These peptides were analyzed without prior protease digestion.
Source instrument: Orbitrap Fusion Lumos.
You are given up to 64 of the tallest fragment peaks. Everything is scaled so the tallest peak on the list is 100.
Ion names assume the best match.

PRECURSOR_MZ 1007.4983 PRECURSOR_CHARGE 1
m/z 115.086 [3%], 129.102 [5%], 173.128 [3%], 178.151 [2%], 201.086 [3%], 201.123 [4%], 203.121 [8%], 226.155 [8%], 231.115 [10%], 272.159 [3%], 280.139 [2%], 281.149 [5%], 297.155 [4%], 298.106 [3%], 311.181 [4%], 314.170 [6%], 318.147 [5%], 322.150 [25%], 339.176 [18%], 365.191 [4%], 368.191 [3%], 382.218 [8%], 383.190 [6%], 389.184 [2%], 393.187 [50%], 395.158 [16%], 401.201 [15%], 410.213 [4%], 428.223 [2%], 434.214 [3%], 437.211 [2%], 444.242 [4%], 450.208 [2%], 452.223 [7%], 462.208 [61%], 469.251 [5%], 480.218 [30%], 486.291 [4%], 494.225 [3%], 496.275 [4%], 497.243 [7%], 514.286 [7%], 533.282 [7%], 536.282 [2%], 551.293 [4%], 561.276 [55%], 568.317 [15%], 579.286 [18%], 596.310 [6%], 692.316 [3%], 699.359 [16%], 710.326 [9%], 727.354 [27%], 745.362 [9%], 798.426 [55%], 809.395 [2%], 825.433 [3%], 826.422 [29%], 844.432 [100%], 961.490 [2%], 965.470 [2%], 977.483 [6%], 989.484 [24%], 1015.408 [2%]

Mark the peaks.
281.149: y2 +VY; 825.433: y7; 339.176: b3 +(-17.03)-QAR; 410.213: b4 +A; 497.243: b5 +S; 596.310: b6 +V; 727.354: b7 +M; 826.422: b8 +V; 393.187: b4-NH3; 480.218: b5-NH3; 579.286: b6-NH3; 710.326: b7-NH3; 809.395: b8-NH3; 311.181: a3; 382.218: a4; 469.251: a5; 568.317: a6; 699.359: a7; 798.426: a8; 989.484: prec-H2O; 318.147: SVM internal; 389.184: ASVM internal

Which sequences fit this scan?
#1 (-17.03)-QARASVMVY (near certain, 99%)

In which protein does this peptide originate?
Ena/VASP-like protein (EVL, Q9UI08, Homo sapiens), residues 8 to 16.

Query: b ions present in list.
b3, b4, b5, b6, b7 and b8.

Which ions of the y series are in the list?
y2 and y7.